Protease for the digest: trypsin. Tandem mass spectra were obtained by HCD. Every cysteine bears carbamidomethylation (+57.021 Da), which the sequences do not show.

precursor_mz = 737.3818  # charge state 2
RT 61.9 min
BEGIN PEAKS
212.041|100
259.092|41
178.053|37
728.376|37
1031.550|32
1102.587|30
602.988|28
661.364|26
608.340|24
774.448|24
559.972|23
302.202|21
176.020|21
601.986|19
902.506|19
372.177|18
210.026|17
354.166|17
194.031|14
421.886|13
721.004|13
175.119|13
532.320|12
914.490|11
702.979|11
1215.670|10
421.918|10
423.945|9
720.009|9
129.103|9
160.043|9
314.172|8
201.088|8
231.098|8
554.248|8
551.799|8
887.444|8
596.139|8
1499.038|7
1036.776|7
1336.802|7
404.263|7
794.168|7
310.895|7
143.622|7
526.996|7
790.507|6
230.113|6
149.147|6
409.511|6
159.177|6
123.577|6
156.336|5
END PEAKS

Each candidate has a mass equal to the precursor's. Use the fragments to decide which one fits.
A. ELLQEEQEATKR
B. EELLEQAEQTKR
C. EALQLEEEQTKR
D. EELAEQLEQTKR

Answer: D

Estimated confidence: 0.99
What each peak is: [(175.119, "y1"), (404.263, "y3"), (532.320, "y4"), (661.364, "y5"), (774.448, "y6"), (902.506, "y7"), (1031.550, "y8"), (1102.587, "y9"), (551.799, "y9++"), (1215.670, "y10"), (608.340, "y10++"), (259.092, "b2"), (372.177, "b3"), (354.166, "b3-H2O"), (554.248, "b5-H2O"), (231.098, "a2"), (728.376, "parent-H2O++"), (201.088, "internal AE"), (230.113, "internal QT"), (314.172, "internal ELA")]